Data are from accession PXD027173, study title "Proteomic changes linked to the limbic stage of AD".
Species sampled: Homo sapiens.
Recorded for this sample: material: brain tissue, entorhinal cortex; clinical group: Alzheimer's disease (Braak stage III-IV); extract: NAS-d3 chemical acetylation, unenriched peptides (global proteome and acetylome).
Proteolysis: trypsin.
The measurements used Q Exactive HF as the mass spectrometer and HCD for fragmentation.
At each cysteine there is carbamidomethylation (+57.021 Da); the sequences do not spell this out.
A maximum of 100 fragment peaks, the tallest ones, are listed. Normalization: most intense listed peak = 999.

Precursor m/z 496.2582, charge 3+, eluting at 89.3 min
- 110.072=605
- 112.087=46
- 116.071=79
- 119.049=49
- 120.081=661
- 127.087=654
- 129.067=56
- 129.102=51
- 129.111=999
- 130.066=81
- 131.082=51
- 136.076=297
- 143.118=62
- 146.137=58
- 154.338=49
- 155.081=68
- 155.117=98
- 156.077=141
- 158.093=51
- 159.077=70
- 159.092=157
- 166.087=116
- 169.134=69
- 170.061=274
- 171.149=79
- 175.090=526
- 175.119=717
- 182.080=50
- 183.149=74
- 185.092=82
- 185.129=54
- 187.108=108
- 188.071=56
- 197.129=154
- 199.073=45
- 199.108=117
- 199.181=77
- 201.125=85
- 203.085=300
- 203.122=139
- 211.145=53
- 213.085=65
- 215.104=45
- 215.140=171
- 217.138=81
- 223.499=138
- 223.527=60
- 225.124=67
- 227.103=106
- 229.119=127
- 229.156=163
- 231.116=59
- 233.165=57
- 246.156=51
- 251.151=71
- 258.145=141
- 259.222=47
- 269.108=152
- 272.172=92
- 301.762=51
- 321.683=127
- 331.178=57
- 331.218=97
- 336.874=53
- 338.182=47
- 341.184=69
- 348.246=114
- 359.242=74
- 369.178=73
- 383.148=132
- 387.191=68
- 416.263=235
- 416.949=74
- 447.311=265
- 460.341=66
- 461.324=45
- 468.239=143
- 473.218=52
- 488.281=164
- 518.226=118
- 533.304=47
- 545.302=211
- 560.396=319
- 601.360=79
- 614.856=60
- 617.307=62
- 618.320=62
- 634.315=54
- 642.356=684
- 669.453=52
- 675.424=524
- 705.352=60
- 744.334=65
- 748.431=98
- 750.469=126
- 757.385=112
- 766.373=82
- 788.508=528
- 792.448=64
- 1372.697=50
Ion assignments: 175.12 -> y1 +R, 416.26 -> y3 +IQ, 545.30 -> y4 +E, 642.36 -> y5 +P, 321.68 -> y5 2+, 757.39 -> y6 +D, 231.12 -> b2 +VM, 518.23 -> b5 +ETG, 158.09 -> y1-NH3, 203.12 -> a2, 112.09 -> immonium R-NH3
Call: VMETGVIDPEIQR, very high, 99%
Modifications: none | Elemental formula: C63H107N17O22S | Monoisotopic mass: 1485.7497 Da | Precursor mass error: +2.0 ppm | Intensity explained: 17% | Protein match: Contactin-associated protein 1 (CNTNAP1, P78357) | Neutral mass: 1485.753 Da | Stretches of unproven order: V1-M2, E3-G5, V6-I7, I11-Q12